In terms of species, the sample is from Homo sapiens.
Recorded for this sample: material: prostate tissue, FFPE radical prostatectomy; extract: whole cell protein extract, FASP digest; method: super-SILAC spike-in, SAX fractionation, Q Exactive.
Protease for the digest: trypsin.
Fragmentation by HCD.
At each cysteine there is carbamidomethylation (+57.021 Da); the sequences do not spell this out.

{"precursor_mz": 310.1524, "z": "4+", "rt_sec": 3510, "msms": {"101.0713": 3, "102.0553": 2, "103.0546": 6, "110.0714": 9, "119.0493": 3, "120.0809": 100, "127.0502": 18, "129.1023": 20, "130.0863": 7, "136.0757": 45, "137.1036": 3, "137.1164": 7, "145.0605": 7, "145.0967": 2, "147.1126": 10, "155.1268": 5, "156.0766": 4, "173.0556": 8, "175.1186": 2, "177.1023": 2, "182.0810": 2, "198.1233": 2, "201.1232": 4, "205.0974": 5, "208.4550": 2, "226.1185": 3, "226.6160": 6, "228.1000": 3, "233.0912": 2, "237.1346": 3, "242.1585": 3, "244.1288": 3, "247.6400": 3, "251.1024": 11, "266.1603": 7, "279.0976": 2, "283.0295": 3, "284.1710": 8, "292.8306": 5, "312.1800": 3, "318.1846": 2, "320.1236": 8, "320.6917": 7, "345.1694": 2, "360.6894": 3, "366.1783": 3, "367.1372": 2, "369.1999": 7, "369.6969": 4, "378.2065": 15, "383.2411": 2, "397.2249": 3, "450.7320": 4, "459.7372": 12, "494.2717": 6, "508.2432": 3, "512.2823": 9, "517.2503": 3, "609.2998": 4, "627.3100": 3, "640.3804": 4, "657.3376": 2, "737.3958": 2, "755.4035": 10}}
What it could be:
* FGDYN[Deamidated]KEVHK (near certain, 99%)
Modified residues: deamidation on N5
Elemental formula: C56H80N14O18
Bond coverage: 8 of 9
Protein: Ezrin (EZR, P15311)
Location: 134-143
Neutral mass: 1236.580 Da
Matched peaks:
| m/z | ion |
|---|---|
| 102.0553 | imm(E) |
| 110.0714 | imm(H) |
| 120.0809 | imm(F) |
| 129.1023 | y1-H2O |
| 130.0863 | y1-NH3 |
| 136.0757 | imm(Y) |
| 145.0605 | GD-CO internal |
| 147.1126 | y1 |
| 173.0556 | GD internal |
| 177.1023 | a2 |
| 205.0974 | b2 |
| 237.1346 | VH internal |
| 244.1288 | N[Deamidated]K internal |
| 247.6400 | y4-H2O++ |
| 251.1024 | DY-CO internal |
| 266.1603 | y2-H2O |
| 279.0976 | DY internal |
| 284.1710 | y2 |
| 312.1800 | y5-NH3++ |
| 320.1236 | b3 |
| 320.6917 | y5++ |
| 345.1694 | y8+++ |
| 366.1783 | EVH internal |
| 369.1999 | y6-H2O++ |
| 378.2065 | y6++ |
| 383.2411 | y3 |
| 450.7320 | y7-H2O++ |
| 459.7372 | y7++ |
| 494.2717 | y4-H2O |
| 508.2432 | y8-H2O++ |
| 512.2823 | y4 |
| 517.2503 | y8++ |
| 640.3804 | y5 |
| 737.3958 | y6-H2O |
| 755.4035 | y6 |